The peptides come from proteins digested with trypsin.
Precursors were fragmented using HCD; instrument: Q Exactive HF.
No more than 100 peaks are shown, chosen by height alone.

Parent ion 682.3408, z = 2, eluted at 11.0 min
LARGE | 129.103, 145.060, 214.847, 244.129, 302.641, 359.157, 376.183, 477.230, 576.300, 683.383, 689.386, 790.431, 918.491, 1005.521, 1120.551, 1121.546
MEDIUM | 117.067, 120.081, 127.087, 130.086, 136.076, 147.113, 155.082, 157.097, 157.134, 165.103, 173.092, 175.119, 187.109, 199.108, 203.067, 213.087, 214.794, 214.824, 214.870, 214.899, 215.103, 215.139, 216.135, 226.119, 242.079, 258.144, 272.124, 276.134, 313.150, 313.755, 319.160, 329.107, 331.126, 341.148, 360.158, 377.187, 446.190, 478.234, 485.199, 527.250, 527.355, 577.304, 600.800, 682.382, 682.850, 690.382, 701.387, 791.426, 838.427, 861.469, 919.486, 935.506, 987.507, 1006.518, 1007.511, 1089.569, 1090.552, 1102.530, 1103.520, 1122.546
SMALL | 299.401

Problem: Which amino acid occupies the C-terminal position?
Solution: K (lysine).

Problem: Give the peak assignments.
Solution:
- 147.113: y1
- 319.160: y3
- 376.183: y4
- 477.230: y5
- 576.300: y6
- 689.386: y7
- 790.431: y8
- 861.469: y9
- 918.491: y10
- 1005.521: y11
- 1120.551: y12
- 145.060: b2
- 244.129: b3
- 359.157: b4
- 446.190: b5
- 1102.530: b13
- 129.103: y1-H2O
- 130.086: y1-NH3
- 987.507: y11-H2O
- 226.119: b3-H2O
- 341.148: b4-H2O
- 485.199: b6-H2O
- 117.067: a2
- 216.135: a3
- 155.082: internal AT-H2O
- 157.097: internal GV
- 173.092: internal AT
- 187.109: internal VD-CO
- 203.067: internal DS
- 215.103: internal VD
- 215.139: internal TL
- 258.144: internal VTG
- 272.124: internal GVD
- 331.126: internal DSGA
- 360.158: b4 M+1
- 377.187: y4 M+1
- 478.234: y5 M+1
- 577.304: y6 M+1
- 1006.518: y11 M+1
- 1121.546: y12 M+1
- 1122.546: y12 M+2

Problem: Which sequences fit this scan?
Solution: SGVDSGATLVTGGDK
Certainty: almost certain, 99%
Lower-ranked matches: nothing close

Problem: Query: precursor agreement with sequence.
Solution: Calculated m/z 682.3386 implies an error of +3.2 ppm.

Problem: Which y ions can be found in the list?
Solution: y1, y3, y4, y5, y6, y7, y8, y9, y10, y11 and y12.